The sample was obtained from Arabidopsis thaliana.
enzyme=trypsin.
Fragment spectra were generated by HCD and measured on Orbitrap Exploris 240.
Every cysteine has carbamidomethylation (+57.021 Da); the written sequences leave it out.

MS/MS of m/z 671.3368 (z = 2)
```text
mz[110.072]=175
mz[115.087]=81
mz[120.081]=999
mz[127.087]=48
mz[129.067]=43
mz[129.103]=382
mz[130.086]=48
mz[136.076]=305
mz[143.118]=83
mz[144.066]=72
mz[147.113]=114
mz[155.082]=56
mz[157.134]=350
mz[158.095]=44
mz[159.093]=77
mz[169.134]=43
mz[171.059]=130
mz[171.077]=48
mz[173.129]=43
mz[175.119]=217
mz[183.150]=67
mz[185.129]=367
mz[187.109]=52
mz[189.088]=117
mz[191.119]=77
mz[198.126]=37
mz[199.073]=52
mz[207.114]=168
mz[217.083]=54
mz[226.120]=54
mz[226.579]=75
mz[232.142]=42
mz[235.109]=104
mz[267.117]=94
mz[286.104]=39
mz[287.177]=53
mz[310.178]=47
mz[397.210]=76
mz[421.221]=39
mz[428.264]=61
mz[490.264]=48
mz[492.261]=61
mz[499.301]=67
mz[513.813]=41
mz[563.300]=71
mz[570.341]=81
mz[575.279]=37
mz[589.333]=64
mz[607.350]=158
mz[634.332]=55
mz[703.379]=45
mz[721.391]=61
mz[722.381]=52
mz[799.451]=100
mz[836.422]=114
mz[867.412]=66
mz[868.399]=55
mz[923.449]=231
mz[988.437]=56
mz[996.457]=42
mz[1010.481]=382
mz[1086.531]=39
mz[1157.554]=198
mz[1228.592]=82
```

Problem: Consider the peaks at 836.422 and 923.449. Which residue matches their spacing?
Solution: The two peaks differ by 87.027; this matches serine (S), residue mass 87.032.

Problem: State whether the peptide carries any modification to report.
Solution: No modification to report.

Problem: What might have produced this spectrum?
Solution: LAFSSDNPLSYK, probability 0.99

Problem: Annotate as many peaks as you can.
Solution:
120.081 imm F
129.103 y1-H2O
1010.481 y9
185.129 b2
157.134 a2
136.076 imm Y
923.449 y8
1157.554 y10
207.114 int(FS-CO)
607.350 y5
836.422 y7
147.113 y1
235.109 int(FS)
1228.592 y11
397.210 y3
589.333 y5-H2O
721.391 y6
130.086 y1-NH3
310.178 y2
703.379 y6-H2O